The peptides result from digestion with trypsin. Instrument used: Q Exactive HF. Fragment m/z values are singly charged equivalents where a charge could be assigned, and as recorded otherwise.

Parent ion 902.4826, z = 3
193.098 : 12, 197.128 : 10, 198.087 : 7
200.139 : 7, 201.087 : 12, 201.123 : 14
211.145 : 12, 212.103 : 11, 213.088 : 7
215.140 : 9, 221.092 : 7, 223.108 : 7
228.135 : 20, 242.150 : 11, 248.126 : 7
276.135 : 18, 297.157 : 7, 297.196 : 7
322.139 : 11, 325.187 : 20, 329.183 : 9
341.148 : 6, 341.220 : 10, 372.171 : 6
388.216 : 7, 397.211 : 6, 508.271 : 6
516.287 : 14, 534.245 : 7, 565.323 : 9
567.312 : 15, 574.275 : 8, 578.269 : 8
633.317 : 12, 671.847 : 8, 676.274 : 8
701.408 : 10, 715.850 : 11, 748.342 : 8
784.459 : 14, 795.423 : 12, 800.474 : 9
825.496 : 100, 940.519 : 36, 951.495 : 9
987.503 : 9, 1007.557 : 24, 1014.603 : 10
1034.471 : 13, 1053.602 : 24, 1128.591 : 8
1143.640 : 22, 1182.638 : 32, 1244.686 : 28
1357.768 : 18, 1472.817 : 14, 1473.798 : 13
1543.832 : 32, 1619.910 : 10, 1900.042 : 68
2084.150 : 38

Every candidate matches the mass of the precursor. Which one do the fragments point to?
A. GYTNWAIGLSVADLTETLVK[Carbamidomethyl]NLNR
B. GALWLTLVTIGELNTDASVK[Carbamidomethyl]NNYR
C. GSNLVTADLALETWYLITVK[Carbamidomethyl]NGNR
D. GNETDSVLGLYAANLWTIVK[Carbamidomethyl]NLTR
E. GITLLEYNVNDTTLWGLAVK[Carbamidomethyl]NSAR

Candidate A. The number of matched b and y ions is 13 for A, 1 for B, 0 for C, 0 for D and 1 for E.

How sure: 90%
Ions assigned:
a2 193.10
b2 221.09
internal AIG 242.15
b3 322.14
y4 516.29
b6-NH3 676.27
y5 701.41
y6 800.47
y8 1014.60
y9 1143.64
y10 1244.69
y11 1357.77
y12 1472.82
y13 1543.83
y17 1900.04
y19 2084.15